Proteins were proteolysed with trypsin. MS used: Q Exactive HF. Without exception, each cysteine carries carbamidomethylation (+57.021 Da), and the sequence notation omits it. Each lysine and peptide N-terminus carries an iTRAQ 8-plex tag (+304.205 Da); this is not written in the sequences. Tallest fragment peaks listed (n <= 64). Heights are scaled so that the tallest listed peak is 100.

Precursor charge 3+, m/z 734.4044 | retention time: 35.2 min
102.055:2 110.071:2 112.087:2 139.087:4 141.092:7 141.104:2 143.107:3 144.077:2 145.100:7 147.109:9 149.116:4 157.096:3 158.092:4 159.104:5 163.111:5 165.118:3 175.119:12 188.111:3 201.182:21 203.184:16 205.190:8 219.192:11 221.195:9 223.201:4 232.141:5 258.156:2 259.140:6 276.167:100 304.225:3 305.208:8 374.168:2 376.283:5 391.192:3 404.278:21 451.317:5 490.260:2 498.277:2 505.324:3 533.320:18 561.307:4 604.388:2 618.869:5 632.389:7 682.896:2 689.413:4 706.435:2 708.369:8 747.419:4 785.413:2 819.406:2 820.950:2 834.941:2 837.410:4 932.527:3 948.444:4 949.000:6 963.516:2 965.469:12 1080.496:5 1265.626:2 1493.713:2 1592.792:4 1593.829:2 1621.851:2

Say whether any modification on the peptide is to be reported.
The answer is no.

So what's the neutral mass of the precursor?
Result 2200.191 Da; calc: (m/z − 1.00728) × 3.

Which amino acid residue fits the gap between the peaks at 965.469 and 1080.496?
A residue mass of 115.027, that of aspartate (D), matches the observed gap of 115.027.

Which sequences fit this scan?
VEVGKDQEFAVDTR (0.99)

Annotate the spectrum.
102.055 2 immonium E
110.071 2 ?
112.087 2 immonium R-NH3
139.087 4 ?
141.092 7 ?
141.104 2 ?
143.107 3 ?
144.077 2 ?
145.100 7 ?
147.109 9 ?
149.116 4 ?
157.096 3 int VG
158.092 4 y1-NH3
159.104 5 ?
163.111 5 ?
165.118 3 ?
175.119 12 y1
188.111 3 ?
201.182 21 ?
203.184 16 ?
205.190 8 ?
219.192 11 ?
221.195 9 ?
223.201 4 ?
232.141 5 ?
258.156 2 y2-H2O
259.140 6 y2-NH3
276.167 100 y2
304.225 3 ?
305.208 8 ?
374.168 2 y3-NH3
376.283 5 a1
391.192 3 y3
404.278 21 b1
451.317 5 ?
490.260 2 y4
498.277 2 ?
505.324 3 a2
533.320 18 b2
561.307 4 y5
604.388 2 a3
618.869 5 b6^2+
632.389 7 b3
682.896 2 b7^2+
689.413 4 b4
706.435 2 ?
708.369 8 y6
747.419 4 b8^2+
785.413 2 y11^2+
819.406 2 y7-H2O
820.950 2 b9^2+
834.941 2 y12^2+
837.410 4 y7
932.527 3 ?
948.444 4 y8-NH3
949.000 6 ?
963.516 2 b12^2+
965.469 12 y8
1080.496 5 y9
1265.626 2 ?
1493.713 2 ?
1592.792 4 ?
1593.829 2 ?
1621.851 2 ?

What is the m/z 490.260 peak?
The annotation at m/z 490.260 is y4, which stands for the last 4 residues (VDTR), charge 1+.

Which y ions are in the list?
y1, y2, y3, y4, y5, y6, y7, y8, y9, y11 and y12.

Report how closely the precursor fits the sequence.
The theoretical value, m/z 734.4056, yields a relative error of -1.6 ppm.